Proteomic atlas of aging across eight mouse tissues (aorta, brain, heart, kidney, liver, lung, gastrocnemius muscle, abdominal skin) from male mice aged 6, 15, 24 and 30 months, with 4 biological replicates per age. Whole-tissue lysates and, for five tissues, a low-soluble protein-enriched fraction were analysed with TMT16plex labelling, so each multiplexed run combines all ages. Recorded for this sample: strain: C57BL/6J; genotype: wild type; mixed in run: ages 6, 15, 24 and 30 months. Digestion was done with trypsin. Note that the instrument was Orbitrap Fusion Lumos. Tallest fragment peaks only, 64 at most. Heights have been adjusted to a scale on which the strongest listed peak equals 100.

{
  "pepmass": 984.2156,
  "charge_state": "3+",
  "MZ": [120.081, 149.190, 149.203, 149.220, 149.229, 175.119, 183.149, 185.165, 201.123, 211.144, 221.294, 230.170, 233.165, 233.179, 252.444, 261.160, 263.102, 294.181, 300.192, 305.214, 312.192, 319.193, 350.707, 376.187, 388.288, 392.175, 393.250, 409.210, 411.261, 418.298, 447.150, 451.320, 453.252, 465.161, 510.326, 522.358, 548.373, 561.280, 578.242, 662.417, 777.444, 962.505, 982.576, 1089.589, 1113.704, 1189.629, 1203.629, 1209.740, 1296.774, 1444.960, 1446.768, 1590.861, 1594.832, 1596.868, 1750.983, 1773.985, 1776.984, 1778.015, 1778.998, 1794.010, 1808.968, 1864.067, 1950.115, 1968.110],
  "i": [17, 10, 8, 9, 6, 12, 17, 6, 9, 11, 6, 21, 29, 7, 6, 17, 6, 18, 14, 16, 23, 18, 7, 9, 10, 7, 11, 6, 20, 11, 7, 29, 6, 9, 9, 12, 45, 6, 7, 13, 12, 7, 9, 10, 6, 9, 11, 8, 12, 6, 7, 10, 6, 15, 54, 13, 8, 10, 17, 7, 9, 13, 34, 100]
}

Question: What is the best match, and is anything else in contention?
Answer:
- LFDSDPITVVLPEEVSK(tmtpro)DNPK(tmtpro) (99%)

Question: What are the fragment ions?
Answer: 1750.983 = y10, 548.373 = y2, 233.165 = a2, 451.320 = y1, 312.192 = PIT internal, 411.261 = PITV internal, 294.181 = PIT-18 internal, 261.160 = b2, 120.081 = imm F, 305.214 = cleaved tag, 300.192 = TVV internal, 1864.067 = y11, 662.417 = y3, 777.444 = y4, 1296.774 = y6, 465.161 = FDSD internal, 376.187 = b3, 510.326 = PITVV internal, 1209.740 = y5, 578.242 = b5

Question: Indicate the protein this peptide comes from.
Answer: Clusterin (Clu, Q06890), residues 408 to 428.

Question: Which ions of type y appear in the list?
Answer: y1, y2, y3, y4, y5, y6, y10 and y11.

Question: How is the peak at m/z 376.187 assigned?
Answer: The ion b3 accounts for m/z 376.187: the first 3 residues (LFD), charge 1+.

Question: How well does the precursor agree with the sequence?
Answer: m/z calculated: 984.2138. Resulting error: +1.8 ppm.